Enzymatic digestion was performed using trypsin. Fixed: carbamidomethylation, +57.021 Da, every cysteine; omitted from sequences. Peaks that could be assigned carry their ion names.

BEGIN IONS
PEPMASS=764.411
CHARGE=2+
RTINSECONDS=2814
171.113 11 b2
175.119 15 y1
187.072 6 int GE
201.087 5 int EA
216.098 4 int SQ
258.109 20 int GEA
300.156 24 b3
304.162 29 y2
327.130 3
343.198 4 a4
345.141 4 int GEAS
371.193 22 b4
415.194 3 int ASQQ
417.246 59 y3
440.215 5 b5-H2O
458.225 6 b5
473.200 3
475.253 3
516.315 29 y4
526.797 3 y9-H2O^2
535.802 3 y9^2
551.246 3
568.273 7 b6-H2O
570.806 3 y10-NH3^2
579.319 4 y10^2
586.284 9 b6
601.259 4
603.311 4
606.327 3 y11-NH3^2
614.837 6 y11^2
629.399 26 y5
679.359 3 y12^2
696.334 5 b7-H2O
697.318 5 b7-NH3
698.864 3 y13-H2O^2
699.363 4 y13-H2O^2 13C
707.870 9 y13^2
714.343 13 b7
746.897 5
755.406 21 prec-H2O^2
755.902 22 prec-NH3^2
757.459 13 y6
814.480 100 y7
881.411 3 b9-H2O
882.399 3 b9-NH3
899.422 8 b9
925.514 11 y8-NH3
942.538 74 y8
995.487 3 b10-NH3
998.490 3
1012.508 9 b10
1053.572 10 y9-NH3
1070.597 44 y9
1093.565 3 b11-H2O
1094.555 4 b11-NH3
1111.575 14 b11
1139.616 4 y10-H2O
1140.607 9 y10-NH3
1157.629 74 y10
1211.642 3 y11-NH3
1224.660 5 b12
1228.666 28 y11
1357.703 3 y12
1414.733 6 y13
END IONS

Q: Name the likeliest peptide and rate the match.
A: IGEASQQGQLVIER (99%)